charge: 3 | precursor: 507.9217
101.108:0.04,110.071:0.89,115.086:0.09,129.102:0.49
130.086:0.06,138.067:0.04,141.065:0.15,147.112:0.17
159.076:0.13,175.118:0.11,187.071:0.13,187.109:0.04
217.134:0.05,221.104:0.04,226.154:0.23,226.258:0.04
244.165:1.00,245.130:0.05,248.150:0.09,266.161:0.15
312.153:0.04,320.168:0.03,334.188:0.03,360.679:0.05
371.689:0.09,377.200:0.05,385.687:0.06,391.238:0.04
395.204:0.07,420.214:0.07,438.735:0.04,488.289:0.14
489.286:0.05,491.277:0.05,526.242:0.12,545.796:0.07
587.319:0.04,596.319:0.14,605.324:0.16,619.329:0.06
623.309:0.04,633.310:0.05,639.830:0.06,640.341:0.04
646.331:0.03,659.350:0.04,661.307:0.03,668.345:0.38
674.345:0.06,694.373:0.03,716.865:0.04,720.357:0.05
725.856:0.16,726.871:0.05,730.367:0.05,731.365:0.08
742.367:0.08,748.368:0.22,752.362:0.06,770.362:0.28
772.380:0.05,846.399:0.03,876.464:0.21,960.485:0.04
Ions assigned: 175.12: y_1, 605.32: y_5, 720.36: y_6, 360.68: y_6^2, 876.46: y_7, 438.74: y_7^2, 545.80: y_9^2, 596.32: y_10^2, 639.83: y_11^2, 668.35: y_12^2, 725.86: y_13^2, 187.07: b_2, 587.32: y_5-18, 960.49: y_8-17, 159.08: a_2
Potential peptides:
1. ADGSTITRN[+0.9840]VETTR	almost certain
Theoretical neutral mass: 1520.7431 Da | Error: +0.1 ppm | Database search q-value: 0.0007 | Precursor neutral mass: 1520.743 Da | Order not shown by the fragments: I6-T7, V10-T13

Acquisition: Protein cleavage by trypsin. The instrument was Orbitrap Exploris 480.